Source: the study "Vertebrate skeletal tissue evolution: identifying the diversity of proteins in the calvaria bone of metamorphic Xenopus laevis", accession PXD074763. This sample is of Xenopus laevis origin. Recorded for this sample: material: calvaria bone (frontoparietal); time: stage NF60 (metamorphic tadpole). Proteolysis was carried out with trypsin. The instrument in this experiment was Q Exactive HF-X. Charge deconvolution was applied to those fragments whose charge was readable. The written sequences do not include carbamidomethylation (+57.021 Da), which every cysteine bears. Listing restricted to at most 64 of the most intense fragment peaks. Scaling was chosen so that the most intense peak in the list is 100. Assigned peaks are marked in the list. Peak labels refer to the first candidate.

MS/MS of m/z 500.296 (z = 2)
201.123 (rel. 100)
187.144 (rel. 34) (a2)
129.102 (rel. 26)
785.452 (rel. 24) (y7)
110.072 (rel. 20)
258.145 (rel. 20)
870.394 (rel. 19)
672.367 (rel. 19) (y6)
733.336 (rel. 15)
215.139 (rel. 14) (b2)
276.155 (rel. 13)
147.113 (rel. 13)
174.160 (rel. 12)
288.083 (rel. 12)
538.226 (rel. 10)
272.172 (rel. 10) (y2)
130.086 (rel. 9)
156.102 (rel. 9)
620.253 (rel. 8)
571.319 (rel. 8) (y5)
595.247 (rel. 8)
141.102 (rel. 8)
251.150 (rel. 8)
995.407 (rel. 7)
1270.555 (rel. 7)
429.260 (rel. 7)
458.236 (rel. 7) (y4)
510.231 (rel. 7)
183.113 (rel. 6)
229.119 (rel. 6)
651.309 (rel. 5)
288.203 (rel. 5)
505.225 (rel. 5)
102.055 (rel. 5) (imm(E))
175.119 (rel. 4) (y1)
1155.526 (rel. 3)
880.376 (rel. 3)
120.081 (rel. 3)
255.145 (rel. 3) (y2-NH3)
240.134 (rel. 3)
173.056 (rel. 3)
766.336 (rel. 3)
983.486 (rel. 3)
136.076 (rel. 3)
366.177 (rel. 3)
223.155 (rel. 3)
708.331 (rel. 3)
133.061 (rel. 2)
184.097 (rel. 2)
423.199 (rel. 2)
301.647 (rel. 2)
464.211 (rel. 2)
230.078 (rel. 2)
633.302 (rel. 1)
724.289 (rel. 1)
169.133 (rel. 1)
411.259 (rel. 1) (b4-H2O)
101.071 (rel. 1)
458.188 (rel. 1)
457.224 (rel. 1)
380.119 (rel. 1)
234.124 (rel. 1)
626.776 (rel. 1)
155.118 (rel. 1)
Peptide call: TIITIGEPR
Confidence: 0.99
Formula: C44H78N12O14
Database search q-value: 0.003